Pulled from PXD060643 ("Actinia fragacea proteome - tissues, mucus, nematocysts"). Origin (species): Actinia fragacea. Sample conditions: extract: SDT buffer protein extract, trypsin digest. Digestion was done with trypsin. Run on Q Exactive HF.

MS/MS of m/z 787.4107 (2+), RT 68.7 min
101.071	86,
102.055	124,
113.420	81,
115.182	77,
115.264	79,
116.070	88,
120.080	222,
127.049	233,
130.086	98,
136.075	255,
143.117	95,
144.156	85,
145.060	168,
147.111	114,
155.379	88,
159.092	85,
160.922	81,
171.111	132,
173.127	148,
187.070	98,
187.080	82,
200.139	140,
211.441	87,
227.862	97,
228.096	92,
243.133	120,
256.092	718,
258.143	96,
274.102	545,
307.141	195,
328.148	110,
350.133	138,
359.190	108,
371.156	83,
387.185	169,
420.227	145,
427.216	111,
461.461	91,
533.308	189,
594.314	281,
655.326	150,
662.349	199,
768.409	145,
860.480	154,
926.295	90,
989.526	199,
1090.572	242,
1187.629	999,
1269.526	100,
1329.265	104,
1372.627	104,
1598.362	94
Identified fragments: 102.055 (immonium E); 127.049 (b2-18); 130.086 (y1-17); 145.060 (b2); 147.111 (y1); 243.133 (int(EL)); 256.092 (b3-18); 274.102 (b3); 307.141 (y2); 328.148 (int(PTE)); 359.190 (a4); 387.185 (b4); 420.227 (y3); 427.216 (int(SELP)); 533.308 (y4); 594.314 (y10^2); 655.326 (int(PTEVVE)); 662.349 (y5); 860.480 (y7); 989.526 (y8); 1090.572 (y9); 1187.629 (y10)
Peptide: GSELPTEVVEILC(cam)K (very strong)
Theoretical neutral mass: 1572.8069 Da
Bonds covered: 11 of 13
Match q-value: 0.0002
Source protein: Calcium-transporting ATPase (LOC116299016, A0A6P8ICL2)
Position in protein: 473-486
Stretches of unproven order: G1-S2